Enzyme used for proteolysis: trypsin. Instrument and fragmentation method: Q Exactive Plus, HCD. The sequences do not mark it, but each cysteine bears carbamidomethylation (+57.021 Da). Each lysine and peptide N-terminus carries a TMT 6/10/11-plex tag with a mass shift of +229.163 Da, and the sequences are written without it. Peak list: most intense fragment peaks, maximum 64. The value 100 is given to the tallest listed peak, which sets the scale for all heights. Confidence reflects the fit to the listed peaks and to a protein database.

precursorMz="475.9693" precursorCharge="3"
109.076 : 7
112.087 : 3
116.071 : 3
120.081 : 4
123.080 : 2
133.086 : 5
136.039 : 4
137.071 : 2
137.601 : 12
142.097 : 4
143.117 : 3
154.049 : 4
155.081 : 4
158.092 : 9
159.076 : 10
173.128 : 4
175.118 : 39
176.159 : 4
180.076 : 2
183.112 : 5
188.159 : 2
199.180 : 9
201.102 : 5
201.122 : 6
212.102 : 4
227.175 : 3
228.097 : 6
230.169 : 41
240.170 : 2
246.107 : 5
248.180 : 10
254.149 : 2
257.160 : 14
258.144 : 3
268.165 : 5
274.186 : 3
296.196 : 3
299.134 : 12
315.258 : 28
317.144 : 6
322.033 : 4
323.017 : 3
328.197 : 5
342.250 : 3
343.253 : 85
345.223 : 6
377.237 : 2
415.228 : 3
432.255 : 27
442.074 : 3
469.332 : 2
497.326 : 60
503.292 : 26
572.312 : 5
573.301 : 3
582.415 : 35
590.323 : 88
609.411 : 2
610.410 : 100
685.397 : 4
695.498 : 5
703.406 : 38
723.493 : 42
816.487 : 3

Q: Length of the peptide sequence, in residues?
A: 12 residues.

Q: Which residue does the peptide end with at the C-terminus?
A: It is arginine (R).

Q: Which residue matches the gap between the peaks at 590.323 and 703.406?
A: The gap equals 113.083 and corresponds to leucine or isoleucine (L/I), which has a residue mass of 113.084.

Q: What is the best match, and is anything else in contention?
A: IPGIIISASAVR
Match confidence: very strong, 99%

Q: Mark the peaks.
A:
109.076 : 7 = none
112.087 : 3 = imm. R-NH3
116.071 : 3 = none
120.081 : 4 = none
123.080 : 2 = none
133.086 : 5 = none
136.039 : 4 = none
137.071 : 2 = none
137.601 : 12 = none
142.097 : 4 = none
143.117 : 3 = none
154.049 : 4 = none
155.081 : 4 = int. PG
158.092 : 9 = y1-NH3
159.076 : 10 = int. SA
173.128 : 4 = int. IS-CO
175.118 : 39 = y1
176.159 : 4 = none
180.076 : 2 = none
183.112 : 5 = int. IS-H2O
188.159 : 2 = none
199.180 : 9 = int. II-CO
201.102 : 5 = none
201.122 : 6 = int. IS
212.102 : 4 = none
227.175 : 3 = int. II
228.097 : 6 = int. SAS-H2O
230.169 : 41 = cleaved tag
240.170 : 2 = none
246.107 : 5 = int. SAS
248.180 : 10 = none
254.149 : 2 = none
257.160 : 14 = y2-NH3
258.144 : 3 = int. SAV
268.165 : 5 = int. PGI
274.186 : 3 = y2
296.196 : 3 = none
299.134 : 12 = none
315.258 : 28 = a1
317.144 : 6 = int. SASA
322.033 : 4 = none
323.017 : 3 = none
328.197 : 5 = y3-NH3
342.250 : 3 = none
343.253 : 85 = b1
345.223 : 6 = y3
377.237 : 2 = none
415.228 : 3 = y4-NH3
432.255 : 27 = y4
442.074 : 3 = none
469.332 : 2 = a3
497.326 : 60 = b3
503.292 : 26 = y5
572.312 : 5 = y6-H2O
573.301 : 3 = y6-NH3
582.415 : 35 = a4
590.323 : 88 = y6
609.411 : 2 = none
610.410 : 100 = b4
685.397 : 4 = y7-H2O
695.498 : 5 = a5
703.406 : 38 = y7
723.493 : 42 = b5
816.487 : 3 = y8

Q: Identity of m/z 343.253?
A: m/z 343.253 corresponds to b1, i.e. the first residue (I), charge 1+.